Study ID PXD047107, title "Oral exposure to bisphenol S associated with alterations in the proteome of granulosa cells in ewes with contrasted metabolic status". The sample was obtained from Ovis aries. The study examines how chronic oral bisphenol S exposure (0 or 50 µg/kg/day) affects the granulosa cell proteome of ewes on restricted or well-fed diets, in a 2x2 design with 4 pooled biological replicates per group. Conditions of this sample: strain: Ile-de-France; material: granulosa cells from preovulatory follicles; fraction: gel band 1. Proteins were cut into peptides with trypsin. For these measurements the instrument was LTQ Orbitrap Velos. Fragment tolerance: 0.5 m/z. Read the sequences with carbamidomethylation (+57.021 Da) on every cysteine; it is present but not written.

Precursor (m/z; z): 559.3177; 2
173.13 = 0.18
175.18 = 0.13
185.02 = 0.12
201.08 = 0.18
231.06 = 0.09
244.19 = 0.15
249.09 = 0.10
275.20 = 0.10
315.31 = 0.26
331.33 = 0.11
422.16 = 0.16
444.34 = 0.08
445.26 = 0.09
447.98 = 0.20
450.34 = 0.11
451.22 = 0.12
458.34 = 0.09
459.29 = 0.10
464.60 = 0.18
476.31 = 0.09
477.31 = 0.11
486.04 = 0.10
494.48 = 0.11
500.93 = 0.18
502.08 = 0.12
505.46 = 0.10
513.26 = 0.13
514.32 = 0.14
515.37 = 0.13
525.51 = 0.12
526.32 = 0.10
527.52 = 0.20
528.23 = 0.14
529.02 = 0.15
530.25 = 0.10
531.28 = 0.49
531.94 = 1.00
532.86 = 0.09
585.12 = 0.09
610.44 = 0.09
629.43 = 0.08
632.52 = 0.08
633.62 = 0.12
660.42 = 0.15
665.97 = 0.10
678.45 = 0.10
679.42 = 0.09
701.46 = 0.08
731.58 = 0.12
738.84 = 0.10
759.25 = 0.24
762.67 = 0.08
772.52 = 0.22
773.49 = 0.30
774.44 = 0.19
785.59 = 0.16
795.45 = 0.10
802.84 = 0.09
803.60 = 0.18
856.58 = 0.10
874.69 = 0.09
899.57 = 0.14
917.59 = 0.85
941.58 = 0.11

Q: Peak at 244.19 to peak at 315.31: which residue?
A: Gap 71.12: alanine (A), residue mass 71.04.

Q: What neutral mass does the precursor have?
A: 1116.621 Da, found by subtracting 1.00728 from the m/z and multiplying the difference by 2.

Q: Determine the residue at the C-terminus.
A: K = lysine.

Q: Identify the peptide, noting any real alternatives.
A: TVGTVM[+15.9949]VVAPK 99%

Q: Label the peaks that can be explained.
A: 173.13 (a2); 201.08 (b2); 244.19 (y2); 315.31 (y3); 458.34 (b5); 513.26 (y5); 660.42 (y6); 803.60 (b8); 856.58 (b9-H2O); 874.69 (b9); 917.59 (y9)

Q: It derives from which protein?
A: Ig mu chain C region (JEQ12_008126, A0A835ZX73), residues 161 to 171.